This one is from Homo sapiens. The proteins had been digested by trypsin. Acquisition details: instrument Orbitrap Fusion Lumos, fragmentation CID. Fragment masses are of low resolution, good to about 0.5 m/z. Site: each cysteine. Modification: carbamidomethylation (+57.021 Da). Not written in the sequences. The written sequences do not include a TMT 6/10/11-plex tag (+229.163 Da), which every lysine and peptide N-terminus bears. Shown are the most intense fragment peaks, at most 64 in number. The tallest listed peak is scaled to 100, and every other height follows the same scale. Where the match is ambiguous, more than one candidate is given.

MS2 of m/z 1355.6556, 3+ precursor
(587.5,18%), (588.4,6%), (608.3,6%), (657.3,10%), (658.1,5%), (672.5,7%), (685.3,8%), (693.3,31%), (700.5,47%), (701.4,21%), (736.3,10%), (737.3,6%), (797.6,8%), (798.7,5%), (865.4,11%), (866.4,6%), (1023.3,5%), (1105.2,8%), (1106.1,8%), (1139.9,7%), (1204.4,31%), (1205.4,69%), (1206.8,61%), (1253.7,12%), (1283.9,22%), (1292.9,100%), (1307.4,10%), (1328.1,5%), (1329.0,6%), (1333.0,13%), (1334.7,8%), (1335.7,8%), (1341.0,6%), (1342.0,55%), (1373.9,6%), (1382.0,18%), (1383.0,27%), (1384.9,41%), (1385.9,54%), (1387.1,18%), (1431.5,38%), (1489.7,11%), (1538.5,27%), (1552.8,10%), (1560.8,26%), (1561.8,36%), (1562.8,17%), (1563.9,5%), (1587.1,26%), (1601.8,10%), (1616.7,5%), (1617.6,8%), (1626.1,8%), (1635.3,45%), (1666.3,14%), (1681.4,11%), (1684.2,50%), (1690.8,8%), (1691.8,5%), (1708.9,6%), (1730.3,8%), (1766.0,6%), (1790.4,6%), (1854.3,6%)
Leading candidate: KLPPPPPQAPPEEENES[Phospho]EPEEPSGVEGAAFQSR (confidence 90%)
Calculated mass: 4063.9458 Da
Precursor error: -0.2 ppm
Explained intensity: 44%
Bond coverage: 12 of 32
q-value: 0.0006
Source protein: Lysine-specific histone demethylase 1A (KDM1A, O60341)
Taxon: Homo sapiens
Measured neutral mass: 4063.945 Da
Order taken from the database: P4-Q8, P10-E16, S17-E18, P19-E20, P22-V25, G27-A28, A29-R33
Identified fragments: y5 at 608.3 | y7 at 736.3 | y8 at 865.4 | y12 at 1205.4 | y13 at 1334.7 | y15 at 1560.8 | y24^2 at 1341.0 | b1 at 587.5 | b2 at 700.5 | b3 at 797.6 | b8^2 at 657.3 | b9 at 1384.9 | b9^2 at 693.3 | b16^2 at 1105.2 | y32-H3PO4^2 at 1690.8 | b17-H3PO4^2 at 1139.9 | b18-H3PO4^2 at 1204.4 | b21-H3PO4^2 at 1382.0 | a2 at 672.5 | y23^2 or b19-H2O^2 at 1292.9 | b1 iso1 at 588.4 | b2 iso1 at 701.4 | y7 iso1 at 737.3 | b3 iso1 at 798.7 | y8 iso1 at 866.4 | y13 iso1 at 1335.7